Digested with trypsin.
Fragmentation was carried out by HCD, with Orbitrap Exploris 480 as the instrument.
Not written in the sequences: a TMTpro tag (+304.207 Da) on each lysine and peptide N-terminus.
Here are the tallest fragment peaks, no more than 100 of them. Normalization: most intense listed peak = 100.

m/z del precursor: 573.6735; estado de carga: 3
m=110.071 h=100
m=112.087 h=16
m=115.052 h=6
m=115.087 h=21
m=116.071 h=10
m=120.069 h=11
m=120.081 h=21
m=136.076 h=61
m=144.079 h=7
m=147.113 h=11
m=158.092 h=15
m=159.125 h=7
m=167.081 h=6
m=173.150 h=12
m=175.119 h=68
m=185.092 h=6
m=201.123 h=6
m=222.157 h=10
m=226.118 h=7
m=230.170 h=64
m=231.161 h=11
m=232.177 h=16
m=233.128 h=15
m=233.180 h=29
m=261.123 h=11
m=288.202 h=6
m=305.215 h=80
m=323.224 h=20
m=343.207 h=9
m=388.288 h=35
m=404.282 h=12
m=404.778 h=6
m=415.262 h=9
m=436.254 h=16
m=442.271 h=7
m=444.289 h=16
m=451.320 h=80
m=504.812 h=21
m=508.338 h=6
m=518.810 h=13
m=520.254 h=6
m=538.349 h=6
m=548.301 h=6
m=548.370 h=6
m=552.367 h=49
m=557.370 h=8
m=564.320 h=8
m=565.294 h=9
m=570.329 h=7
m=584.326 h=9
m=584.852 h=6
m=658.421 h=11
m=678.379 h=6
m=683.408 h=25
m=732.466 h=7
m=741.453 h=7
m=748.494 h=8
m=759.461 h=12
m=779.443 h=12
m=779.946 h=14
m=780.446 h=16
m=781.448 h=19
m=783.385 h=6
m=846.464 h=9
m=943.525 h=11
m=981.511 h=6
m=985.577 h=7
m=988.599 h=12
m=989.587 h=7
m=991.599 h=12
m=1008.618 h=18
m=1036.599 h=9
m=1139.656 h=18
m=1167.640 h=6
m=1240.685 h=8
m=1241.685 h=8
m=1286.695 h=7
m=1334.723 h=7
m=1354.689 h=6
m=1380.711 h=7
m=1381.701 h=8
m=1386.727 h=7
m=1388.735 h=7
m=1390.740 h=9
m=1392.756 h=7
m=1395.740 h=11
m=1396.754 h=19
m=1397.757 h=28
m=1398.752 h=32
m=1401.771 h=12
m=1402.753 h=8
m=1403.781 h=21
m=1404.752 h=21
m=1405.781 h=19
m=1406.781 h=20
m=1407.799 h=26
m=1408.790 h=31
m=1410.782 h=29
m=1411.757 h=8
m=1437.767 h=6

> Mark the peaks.
mz,ion
451.32,y1
552.37,y2
683.41,y3
846.46,y4
943.53,y5
231.16,b1^2+
1036.60,b6
518.81,b6^2+
1167.64,b7
584.33,b7^2+
1240.69,y8-H2O
1241.69,y8-NH3
557.37,b2-NH3
658.42,b3-NH3
759.46,b4-NH3
1008.62,a6
1139.66,a7
112.09,imm. R-NH3
136.08,imm. Y
305.22,cleaved tag

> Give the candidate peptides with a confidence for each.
{"RITTPYMTK": 0.99}

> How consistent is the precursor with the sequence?
The calculated value is m/z 573.6755, and the resulting error is -3.4 ppm.

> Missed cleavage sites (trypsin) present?
The chain stayed uncut after R1, which makes 1.